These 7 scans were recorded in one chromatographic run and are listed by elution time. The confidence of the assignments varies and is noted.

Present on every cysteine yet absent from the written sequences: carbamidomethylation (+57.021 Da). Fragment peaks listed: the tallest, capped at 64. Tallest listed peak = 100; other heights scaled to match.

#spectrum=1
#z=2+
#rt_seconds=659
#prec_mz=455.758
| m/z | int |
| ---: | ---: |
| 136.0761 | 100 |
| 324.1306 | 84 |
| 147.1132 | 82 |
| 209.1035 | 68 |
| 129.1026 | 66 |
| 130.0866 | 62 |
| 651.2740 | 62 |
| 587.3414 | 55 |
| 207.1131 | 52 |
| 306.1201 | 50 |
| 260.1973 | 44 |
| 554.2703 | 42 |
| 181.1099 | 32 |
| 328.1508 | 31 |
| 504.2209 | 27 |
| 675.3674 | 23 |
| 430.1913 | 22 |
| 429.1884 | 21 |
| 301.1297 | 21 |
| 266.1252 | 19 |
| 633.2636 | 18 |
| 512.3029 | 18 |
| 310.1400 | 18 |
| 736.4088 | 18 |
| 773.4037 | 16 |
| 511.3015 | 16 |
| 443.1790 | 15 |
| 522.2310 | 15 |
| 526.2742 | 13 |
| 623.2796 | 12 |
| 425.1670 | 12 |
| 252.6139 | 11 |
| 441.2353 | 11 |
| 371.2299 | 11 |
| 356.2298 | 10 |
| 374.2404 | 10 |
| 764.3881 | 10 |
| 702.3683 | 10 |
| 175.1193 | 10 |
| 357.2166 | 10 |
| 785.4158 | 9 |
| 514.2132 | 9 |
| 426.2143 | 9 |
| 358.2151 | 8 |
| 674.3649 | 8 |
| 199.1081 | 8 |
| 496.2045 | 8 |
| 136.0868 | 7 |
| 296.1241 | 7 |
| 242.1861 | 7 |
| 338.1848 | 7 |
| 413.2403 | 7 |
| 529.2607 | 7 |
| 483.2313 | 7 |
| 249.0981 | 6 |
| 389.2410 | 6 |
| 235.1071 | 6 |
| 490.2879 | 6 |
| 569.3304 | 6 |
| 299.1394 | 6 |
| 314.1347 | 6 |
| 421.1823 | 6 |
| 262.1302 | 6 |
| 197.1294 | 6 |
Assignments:
129.1026 y1-H2O
130.0866 y1-NH3
147.1132 y1
242.1861 y2-H2O
260.1973 y2
426.2143 b4
483.2313 b5
526.2742 a6
554.2703 b6
736.4088 y8-H2O
Putative peptide: RPGDGAPLK
Chance of being right: 0.80
Measured neutral mass: 909.501 Da
Likely co-fragmented peptide: HADPTEIK/2 at m/z 455.74, with b2 209.1035, b3 324.1306, y3 389.2410, b4 421.1823, y4 490.2879, b5 522.2310, y5 587.3414, b6 651.2740, y6 702.3683, y7 773.4037

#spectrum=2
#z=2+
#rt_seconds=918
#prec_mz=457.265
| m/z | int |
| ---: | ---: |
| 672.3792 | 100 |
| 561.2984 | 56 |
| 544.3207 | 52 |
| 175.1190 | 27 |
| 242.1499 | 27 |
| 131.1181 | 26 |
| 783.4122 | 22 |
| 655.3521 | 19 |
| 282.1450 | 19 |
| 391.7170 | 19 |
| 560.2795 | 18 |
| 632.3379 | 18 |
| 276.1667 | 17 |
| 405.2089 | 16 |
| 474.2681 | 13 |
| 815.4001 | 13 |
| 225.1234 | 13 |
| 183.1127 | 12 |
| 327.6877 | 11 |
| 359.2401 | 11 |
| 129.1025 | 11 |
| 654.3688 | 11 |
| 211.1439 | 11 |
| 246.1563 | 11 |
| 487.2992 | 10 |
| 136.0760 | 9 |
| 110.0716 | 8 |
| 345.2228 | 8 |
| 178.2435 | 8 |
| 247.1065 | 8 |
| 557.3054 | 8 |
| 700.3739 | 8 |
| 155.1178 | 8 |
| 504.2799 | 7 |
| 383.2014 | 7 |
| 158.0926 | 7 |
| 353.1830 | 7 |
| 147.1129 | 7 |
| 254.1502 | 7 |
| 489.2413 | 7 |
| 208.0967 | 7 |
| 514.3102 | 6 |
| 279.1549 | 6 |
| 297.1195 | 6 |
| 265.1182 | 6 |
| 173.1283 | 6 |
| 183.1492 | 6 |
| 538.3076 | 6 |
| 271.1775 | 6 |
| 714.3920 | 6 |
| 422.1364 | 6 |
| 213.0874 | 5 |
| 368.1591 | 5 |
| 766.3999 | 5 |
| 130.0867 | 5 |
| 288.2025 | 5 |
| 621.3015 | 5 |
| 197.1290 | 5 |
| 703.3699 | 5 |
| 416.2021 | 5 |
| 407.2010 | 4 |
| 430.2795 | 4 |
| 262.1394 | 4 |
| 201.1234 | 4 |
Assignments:
158.0926 y1-NH3
175.1190 y1
225.1234 b2-NH3
242.1499 b2
271.1775 y2-NH3
288.2025 y2
353.1830 b3-NH3
359.2401 y3
430.2795 y4
487.2992 y5
544.3207 y6
655.3521 y7-NH3
672.3792 y7
783.4122 y8-NH3
Putative peptide: LQQGGAALR
Chance of being right: 0.99
Elemental formula: C38H68N14O12
Measured neutral mass: 912.515 Da

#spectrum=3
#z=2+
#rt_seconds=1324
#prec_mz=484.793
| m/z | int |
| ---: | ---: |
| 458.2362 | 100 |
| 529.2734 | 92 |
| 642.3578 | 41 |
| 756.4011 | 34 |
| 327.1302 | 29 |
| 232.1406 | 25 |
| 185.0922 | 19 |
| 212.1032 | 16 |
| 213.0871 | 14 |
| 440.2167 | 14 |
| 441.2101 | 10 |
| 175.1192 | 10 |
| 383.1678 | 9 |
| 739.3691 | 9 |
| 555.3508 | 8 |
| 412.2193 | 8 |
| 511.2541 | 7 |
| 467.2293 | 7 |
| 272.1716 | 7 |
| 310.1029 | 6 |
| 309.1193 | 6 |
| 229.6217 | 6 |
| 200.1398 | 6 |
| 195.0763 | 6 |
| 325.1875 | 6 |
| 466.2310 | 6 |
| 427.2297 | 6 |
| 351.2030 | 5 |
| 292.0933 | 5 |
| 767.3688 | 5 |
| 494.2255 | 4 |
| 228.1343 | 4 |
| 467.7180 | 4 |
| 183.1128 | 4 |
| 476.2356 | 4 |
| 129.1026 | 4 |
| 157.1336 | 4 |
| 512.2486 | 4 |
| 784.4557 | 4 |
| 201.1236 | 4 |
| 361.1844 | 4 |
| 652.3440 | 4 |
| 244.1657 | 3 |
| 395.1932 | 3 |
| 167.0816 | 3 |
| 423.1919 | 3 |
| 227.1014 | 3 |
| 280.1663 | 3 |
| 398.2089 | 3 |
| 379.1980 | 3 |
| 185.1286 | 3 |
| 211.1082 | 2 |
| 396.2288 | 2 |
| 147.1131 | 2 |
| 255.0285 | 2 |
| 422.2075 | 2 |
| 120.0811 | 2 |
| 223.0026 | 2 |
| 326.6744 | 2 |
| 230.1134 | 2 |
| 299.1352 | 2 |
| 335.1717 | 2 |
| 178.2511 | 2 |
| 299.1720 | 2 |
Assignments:
129.1026 y1-H2O
147.1131 y1
157.1336 a2
185.1286 b2
244.1657 y2
396.2288 b4-H2O
555.3508 y5
784.4557 y7
Putative peptide: LATQPLTPK
Chance of being right: 0.35
Measured neutral mass: 967.571 Da
Likely co-fragmented peptide: DPNLAPEGR/2 at m/z 484.74, with y1 175.1192, b2 213.0871, y2 232.1406, b3 327.1302, y3 361.1844, b4 440.2167, y4 458.2362, b5 511.2541, y5 529.2734, y6 642.3578, y7 756.4011

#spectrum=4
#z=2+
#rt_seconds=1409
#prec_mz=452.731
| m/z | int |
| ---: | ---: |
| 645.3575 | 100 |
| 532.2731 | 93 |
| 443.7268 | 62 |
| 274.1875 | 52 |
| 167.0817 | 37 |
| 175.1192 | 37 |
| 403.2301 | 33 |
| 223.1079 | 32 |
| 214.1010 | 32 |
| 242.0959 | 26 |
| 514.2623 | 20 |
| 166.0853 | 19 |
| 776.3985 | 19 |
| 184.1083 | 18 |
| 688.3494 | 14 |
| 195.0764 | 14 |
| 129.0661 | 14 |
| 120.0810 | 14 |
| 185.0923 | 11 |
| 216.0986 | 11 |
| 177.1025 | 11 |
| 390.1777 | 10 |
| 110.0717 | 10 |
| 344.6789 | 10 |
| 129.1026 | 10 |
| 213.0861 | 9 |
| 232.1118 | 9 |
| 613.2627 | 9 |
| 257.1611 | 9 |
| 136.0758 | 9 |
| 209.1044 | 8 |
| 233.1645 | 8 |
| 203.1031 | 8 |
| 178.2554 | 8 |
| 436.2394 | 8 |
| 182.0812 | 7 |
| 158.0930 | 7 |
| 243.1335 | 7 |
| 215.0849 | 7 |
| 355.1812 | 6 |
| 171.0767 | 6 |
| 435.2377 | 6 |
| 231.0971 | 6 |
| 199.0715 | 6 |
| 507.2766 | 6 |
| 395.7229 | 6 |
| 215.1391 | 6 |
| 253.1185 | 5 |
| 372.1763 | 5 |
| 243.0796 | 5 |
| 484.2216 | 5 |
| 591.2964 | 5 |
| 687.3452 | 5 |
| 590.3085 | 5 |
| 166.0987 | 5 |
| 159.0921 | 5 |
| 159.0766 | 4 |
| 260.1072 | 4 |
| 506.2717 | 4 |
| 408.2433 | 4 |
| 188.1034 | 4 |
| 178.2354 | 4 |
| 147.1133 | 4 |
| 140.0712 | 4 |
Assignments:
158.0930 y1-NH3
175.1192 y1
215.1391 int. IE-CO
232.1118 a2
242.0959 b2-H2O
243.0796 b2-NH3
243.1335 int. IE
260.1072 b2
355.1812 b3-H2O
443.7268 precursor-H2O^2
514.2623 y4-H2O
532.2731 y4
645.3575 y5
776.3985 y6
Putative peptide: QMLDIER
Chance of being right: 0.45
Measured neutral mass: 903.447 Da

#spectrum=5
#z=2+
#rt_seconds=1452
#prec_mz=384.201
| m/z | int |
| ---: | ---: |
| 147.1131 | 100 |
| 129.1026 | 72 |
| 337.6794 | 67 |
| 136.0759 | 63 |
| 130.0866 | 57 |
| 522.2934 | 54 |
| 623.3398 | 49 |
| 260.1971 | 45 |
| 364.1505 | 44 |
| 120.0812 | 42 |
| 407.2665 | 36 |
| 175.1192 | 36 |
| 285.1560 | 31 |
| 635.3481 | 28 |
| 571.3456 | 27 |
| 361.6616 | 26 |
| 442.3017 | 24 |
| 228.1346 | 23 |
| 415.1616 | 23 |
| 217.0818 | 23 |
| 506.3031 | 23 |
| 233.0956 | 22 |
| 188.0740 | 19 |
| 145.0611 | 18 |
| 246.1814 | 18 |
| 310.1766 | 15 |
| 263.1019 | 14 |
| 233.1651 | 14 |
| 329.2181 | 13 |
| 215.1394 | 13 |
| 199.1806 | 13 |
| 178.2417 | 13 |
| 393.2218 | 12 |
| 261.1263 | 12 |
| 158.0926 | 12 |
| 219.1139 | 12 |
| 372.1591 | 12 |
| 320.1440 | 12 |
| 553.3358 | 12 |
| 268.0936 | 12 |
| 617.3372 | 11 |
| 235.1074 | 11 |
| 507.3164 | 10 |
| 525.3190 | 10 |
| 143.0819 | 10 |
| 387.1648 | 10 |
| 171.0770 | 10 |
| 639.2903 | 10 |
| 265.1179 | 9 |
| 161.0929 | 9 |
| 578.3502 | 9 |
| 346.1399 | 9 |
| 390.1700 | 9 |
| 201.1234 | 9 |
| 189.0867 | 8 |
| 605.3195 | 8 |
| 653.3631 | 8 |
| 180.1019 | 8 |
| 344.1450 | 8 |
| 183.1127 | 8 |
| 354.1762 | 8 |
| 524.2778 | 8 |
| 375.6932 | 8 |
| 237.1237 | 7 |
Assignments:
120.0812 immonium F
129.1026 y1-H2O
130.0866 y1-NH3
145.0611 b2
147.1131 y1
260.1971 y2
346.1399 int. TDF-H2O
364.1505 int. TDF
407.2665 y3
522.2934 y4
623.3398 y5
Putative peptide: GSTDFIK
Chance of being right: 0.90
Elemental formula: C34H54N8O12
Measured neutral mass: 766.387 Da

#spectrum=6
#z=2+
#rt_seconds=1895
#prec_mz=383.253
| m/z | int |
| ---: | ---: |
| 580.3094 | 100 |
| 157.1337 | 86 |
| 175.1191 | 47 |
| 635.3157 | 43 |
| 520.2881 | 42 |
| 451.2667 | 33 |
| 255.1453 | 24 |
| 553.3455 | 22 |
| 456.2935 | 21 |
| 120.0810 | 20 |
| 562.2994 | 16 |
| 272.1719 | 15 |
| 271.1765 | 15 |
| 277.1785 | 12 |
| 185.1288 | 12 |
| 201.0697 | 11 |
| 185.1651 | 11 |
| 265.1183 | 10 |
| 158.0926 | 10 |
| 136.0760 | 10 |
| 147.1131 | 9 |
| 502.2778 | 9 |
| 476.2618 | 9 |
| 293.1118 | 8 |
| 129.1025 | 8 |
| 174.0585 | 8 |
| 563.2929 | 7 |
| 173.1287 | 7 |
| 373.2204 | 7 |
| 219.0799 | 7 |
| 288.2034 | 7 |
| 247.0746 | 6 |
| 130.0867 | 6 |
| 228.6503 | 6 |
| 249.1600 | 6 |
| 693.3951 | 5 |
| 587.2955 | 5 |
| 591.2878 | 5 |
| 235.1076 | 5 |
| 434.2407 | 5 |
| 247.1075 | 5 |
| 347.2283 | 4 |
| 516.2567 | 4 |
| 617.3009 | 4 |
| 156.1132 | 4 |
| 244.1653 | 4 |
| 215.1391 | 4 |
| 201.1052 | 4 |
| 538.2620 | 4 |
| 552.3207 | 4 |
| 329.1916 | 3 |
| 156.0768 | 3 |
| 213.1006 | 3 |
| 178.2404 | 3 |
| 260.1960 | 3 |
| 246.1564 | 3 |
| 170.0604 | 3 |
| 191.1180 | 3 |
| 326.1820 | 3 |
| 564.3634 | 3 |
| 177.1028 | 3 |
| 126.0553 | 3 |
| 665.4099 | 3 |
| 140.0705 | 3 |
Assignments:
158.0926 y1-NH3
175.1191 y1
185.1651 a2
228.6503 y4^2
246.1564 y2
277.1785 y5^2
456.2935 y4
553.3455 y5
Putative peptide: VLPPLAR
Chance of being right: 0.40
Measured neutral mass: 764.491 Da

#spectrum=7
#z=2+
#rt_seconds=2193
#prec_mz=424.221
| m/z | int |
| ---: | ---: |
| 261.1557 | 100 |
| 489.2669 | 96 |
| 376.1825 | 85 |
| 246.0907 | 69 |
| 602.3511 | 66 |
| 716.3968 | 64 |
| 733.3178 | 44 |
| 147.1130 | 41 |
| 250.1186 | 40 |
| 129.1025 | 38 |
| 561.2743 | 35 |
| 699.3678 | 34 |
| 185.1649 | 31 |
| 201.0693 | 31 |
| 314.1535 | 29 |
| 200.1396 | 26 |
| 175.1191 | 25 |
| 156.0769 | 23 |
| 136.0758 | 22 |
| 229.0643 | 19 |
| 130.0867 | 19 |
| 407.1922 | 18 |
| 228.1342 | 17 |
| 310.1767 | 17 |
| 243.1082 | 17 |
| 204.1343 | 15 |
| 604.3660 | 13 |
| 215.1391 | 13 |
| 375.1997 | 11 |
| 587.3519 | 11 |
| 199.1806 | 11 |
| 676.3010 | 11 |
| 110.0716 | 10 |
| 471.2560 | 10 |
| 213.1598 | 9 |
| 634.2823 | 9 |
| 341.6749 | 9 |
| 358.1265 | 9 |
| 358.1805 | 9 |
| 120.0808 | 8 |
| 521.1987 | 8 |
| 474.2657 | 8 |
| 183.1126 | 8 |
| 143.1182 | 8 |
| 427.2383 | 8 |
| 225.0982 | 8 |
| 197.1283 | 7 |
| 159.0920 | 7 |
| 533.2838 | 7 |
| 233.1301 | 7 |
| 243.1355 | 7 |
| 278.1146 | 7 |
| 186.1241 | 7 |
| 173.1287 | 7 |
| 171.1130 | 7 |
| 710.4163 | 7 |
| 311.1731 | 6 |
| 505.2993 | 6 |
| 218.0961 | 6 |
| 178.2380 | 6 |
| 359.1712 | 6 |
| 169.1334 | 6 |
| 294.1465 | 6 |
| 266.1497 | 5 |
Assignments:
129.1025 y1-H2O
130.0867 y1-NH3
147.1130 y1
200.1396 int. NI-CO
218.0961 a2
228.1342 int. NI
229.0643 b2-NH3
246.0907 b2
261.1557 y2
359.1712 b3
376.1825 y3
471.2560 y4-H2O
489.2669 y4
602.3511 y5
699.3678 y6-NH3
716.3968 y6
Putative peptide: MNIIDNK
Chance of being right: 0.70
Measured neutral mass: 846.427 Da

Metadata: Species of origin: Moorella thermoacetica ATCC 39073. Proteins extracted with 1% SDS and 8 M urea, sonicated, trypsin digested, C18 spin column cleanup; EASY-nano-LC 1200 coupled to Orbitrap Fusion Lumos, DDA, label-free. Proteins were subjected to digestion with trypsin. Data were collected with HCD fragmentation on Orbitrap Fusion Lumos.